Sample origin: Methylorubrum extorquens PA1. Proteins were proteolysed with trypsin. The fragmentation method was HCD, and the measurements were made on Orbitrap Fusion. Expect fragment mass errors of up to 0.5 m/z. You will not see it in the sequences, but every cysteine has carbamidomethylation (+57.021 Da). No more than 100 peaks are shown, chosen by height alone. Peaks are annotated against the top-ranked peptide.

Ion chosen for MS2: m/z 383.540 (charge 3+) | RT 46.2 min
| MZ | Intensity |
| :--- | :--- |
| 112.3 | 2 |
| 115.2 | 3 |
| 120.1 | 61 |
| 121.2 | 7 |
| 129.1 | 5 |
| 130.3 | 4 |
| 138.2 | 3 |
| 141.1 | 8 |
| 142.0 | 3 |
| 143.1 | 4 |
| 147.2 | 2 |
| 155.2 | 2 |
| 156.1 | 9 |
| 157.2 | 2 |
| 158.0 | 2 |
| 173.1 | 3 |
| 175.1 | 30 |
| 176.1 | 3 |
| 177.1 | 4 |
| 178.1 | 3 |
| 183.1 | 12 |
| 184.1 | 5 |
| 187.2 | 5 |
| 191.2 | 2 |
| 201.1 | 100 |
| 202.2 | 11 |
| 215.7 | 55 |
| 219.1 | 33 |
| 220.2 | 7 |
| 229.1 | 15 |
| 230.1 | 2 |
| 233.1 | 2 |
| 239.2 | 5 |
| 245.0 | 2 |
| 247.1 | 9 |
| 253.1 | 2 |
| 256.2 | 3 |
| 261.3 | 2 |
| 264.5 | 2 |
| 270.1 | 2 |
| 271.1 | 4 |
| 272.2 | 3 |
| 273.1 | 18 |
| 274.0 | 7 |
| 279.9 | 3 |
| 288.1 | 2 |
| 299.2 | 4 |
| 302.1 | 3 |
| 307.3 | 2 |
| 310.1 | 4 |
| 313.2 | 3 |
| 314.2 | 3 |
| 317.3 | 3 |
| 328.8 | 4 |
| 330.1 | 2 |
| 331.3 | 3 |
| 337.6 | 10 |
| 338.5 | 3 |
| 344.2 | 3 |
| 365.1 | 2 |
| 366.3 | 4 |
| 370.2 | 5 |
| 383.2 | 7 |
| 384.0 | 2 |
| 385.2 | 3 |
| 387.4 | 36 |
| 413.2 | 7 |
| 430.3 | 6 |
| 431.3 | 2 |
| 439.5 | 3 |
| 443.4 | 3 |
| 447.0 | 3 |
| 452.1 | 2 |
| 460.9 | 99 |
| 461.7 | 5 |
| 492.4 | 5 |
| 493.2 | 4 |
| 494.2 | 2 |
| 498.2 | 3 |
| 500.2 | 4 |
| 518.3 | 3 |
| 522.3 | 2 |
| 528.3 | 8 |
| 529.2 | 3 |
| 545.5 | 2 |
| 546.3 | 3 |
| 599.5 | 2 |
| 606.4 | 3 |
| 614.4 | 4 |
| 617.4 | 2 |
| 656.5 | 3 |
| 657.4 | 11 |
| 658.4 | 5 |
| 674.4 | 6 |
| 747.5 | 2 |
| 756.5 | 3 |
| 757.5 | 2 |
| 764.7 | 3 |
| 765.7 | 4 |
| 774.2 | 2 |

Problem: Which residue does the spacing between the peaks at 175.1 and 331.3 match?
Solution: The difference is 156.2, which corresponds to arginine (R), residue mass 156.1.

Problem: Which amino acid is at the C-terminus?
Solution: R = arginine.

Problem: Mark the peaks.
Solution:
175.1	y(1) +R
331.3	y(2) +R
430.3	y(3) +V
215.7	y(3)^2+
273.1	y(4)^2+ +D
674.4	y(5) +E
337.6	y(5)^2+
387.4	y(6)^2+ +V
460.9	y(7)^2+ +F
229.1	b(2) +DL
657.4	y(5)-17
201.1	a(2)
120.1	immonium F
431.3	y(3) isotope
658.4	y(5)-17 isotope

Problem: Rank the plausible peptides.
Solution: DLFVEDVRR (confidence 0.99)